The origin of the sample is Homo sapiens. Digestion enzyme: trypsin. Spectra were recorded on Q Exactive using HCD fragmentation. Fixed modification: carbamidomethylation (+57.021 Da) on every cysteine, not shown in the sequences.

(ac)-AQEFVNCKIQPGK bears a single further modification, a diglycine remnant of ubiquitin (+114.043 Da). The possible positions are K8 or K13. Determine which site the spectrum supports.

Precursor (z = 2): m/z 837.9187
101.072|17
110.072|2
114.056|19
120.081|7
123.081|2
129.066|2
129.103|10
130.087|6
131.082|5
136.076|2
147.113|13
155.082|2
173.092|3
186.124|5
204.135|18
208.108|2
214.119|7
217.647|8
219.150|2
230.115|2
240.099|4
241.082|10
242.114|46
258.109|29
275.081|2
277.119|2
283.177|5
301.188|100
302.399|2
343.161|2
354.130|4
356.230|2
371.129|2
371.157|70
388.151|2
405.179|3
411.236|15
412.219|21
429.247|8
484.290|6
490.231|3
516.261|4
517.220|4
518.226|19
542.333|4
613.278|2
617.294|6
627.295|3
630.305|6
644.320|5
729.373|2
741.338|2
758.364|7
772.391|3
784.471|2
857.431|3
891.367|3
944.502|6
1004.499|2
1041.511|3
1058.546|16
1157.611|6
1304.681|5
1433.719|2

With the modification on K8 there is a fit to y_1 at 147.113, y_2 at 204.135 and y_3 at 301.188; with it on K13 there is not. The site is K8, and the peptide is written (ac)-AQEFVNCK(gg)IQPGK.

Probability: 0.99
Fragment ions: y_1 = 147.113 | y_2 = 204.135 | y_3 = 301.188 | y_4 = 429.247 | y_5 = 542.333 | y_6 = 784.471 | y_7 = 944.502 | y_8 = 1058.546 | y_9 = 1157.611 | y_10 = 1304.681 | y_11 = 1433.719 | b_1 = 114.056 | b_2 = 242.114 | b_3 = 371.157 | b_4 = 518.226 | b_5 = 617.294 | b_7 = 891.367 | y_1-H2O = 129.103 | y_1-NH3 = 130.087 | y_2-H2O = 186.124 | y_3-H2O = 283.177 | y_4-H2O = 411.236 | y_4-NH3 = 412.219 | y_8-NH3 = 1041.511 | y_12-H2O++ = 772.391 | b_3-NH3 = 354.130 | a_2 = 214.119 | a_3 = 343.161 | a_4 = 490.231 | int(PG) = 155.082 | int(QE-CO) = 230.115 | int(QE-H2O) = 240.099 | int(QE) = 258.109 | int(NC) = 275.081 | int(EF) = 277.119 | int(K(gg)I) = 356.230 | int(QEF) = 405.179 | int(K(gg)IQ) = 484.290 | int(CK(gg)I) = 516.261 | int(NCK(gg)) = 517.220 | int(NCK(gg)I) = 630.305 | int(CK(gg)IQ) = 644.320 | imm. Q = 101.072 | imm. F = 120.081